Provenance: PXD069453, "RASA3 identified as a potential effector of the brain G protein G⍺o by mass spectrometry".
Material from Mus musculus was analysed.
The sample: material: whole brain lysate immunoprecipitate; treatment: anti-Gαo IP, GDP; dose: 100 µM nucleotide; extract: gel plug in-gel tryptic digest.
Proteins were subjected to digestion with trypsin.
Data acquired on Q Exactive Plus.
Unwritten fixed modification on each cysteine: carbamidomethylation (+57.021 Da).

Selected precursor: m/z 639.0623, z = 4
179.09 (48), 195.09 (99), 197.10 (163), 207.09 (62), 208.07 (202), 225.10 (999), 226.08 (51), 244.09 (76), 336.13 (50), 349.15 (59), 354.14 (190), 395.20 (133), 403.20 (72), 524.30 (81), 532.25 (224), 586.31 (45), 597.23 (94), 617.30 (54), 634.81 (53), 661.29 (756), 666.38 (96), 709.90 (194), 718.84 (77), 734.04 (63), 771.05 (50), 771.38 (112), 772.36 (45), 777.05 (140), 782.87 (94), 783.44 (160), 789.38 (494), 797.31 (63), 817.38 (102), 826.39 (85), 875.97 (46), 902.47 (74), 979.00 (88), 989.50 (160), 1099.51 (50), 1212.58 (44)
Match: SHENEAEALRGEIQSLKEENNR
Conf.: secure, 99%
Mods: none; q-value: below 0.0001; Protein: Unconventional myosin-Va (Myo5a, Q99104); Protein's organism: Mus musculus; Order taken from the database: N4-E5, A6-E7, A8-I13, N20-R22
Annotation: 197.10 -> a(2); 207.09 -> b(2)-H2O; 225.10 -> b(2); 226.08 -> b(4)-NH3++; 244.09 -> EN internal; 336.13 -> b(3)-H2O; 354.14 -> b(3); 395.20 -> y(6)++; 403.20 -> y(3); 532.25 -> y(4); 586.31 -> y(15)+++; 597.23 -> b(5); 617.30 -> y(21)++++; 634.81 -> parent-NH3++++; 661.29 -> y(5); 718.84 -> b(13)++; 734.04 -> y(19)+++; 771.38 -> y(6)-H2O; 772.36 -> y(6)-NH3; 777.05 -> y(20)+++; 782.87 -> b(14)++; 789.38 -> y(6); 797.31 -> b(7); 817.38 -> b(15)-H2O++; 826.39 -> b(15)++; 902.47 -> y(7); 979.00 -> y(17)++; 989.50 -> y(8)